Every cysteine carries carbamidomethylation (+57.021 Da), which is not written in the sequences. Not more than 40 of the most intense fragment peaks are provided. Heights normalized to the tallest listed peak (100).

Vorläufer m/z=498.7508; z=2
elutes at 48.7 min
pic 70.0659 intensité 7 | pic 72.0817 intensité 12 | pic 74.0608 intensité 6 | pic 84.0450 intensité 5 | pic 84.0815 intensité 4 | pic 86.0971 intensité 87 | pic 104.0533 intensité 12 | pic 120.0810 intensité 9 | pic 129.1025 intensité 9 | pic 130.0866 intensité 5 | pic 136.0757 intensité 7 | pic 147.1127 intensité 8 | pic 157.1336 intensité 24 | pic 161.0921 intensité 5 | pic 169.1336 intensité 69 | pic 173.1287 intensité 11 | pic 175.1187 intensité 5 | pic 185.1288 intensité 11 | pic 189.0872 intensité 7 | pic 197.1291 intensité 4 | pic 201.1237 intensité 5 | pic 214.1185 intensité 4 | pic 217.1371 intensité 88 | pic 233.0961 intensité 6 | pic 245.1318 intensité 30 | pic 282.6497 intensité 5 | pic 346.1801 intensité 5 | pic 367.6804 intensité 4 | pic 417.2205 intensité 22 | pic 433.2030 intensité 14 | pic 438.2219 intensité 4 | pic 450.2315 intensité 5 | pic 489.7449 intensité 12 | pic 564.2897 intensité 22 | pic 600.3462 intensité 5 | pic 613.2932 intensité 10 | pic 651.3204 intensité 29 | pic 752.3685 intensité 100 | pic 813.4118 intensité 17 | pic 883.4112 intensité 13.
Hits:
1) LMTSFGQGR (99%)
Molecular formula: C42H69N13O13S; Monoisotopic mass: 995.4859 Da; Precursor error: +1.2 ppm; Intensity explained: 67%; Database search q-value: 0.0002; From protein: Uncharacterized protein (WBGene00096231, A0A8R1Y9X9); Species: Pristionchus pacificus
Labelled peaks:
y7	752.37
a2	217.14
imm. L/I	86.10
b2	245.13
y6	651.32
y4	417.22
y5	564.29
y8	883.41
imm. M	104.05
prec-H2O++	489.74
imm. F	120.08
int. TS	189.09
imm. T	74.06
int. MT	233.10
imm. Q-NH3	84.05
y1	175.12
y5++	282.65
b3	346.18
int. TS-CO	161.09
y7-H2O++	367.68

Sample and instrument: Species in the dataset: Caenorhabditis briggsae and Pristionchus pacificus. Sample details: material: whole animals (gravid adults); genotype: wild type; treatment: IgG control (rabbit IgG); time: adult; extract: immunoprecipitation. For digestion, trypsin was used. Spectra from Q Exactive Plus, fragmentation method HCD.